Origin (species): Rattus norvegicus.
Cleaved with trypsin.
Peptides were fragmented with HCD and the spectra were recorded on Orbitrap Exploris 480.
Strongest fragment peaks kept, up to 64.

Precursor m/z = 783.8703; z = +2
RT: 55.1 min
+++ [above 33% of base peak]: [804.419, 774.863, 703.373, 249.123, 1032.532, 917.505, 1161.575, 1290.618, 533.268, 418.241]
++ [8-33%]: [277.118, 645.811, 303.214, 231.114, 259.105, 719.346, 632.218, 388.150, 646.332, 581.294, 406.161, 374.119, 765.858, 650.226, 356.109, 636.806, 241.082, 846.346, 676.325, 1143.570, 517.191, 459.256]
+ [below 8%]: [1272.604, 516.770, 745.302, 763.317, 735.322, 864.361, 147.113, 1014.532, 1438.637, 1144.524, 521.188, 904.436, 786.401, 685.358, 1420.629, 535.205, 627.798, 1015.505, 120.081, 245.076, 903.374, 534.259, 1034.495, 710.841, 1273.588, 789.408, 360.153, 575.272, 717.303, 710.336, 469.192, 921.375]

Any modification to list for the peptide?
No, nothing to report.

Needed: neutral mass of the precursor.
1565.726 Da, obtained as 2 × (m/z − 1.00728).

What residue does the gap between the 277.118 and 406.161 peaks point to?
The gap amounts to 129.043; the matching residue is glutamate (E) at residue mass 129.043.

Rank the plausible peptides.
EFEEDLTGIDDRK
Conf.: near certain

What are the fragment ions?
120.081 imm F, 147.113 y(1), 245.076 internal ED, 249.123 a(2), 259.105 b(2)-H2O, 277.118 b(2), 303.214 y(2), 356.109 internal EED-H2O, 374.119 internal EED, 388.150 b(3)-H2O, 406.161 b(3), 418.241 y(3), 459.256 y(8)^2, 516.770 y(9)^2, 517.191 b(4)-H2O, 521.188 internal FEED, 533.268 y(4), 535.205 b(4), 581.294 y(10)^2, 632.218 b(5)-H2O, 636.806 y(11)-H2O^2, 645.811 y(11)^2, 650.226 b(5), 685.358 y(6)-H2O, 703.373 y(6), 710.336 y(12)-H2O^2, 710.841 y(12)-H2O^2 iso1, 719.346 y(12)^2, 735.322 a(6), 745.302 b(6)-H2O, 763.317 b(6), 774.863 precursor-H2O^2, 804.419 y(7), 846.346 b(7)-H2O, 864.361 b(7), 903.374 b(8)-H2O, 917.505 y(8), 1015.505 y(9)-NH3, 1032.532 y(9), 1143.570 y(10)-H2O, 1161.575 y(10), 1272.604 y(11)-H2O, 1273.588 y(11)-NH3, 1290.618 y(11), 1420.629 b(12)

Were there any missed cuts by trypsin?
Yes, 1: after R12.

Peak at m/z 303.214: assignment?
m/z 303.214 represents y(2), namely the last 2 residues (RK), charge 1+.

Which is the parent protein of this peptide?
Retinol-binding protein 1 (Rbp1, P02696), residues 70 to 82.

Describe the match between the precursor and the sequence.
Calc. m/z 783.8677, error +3.3 ppm.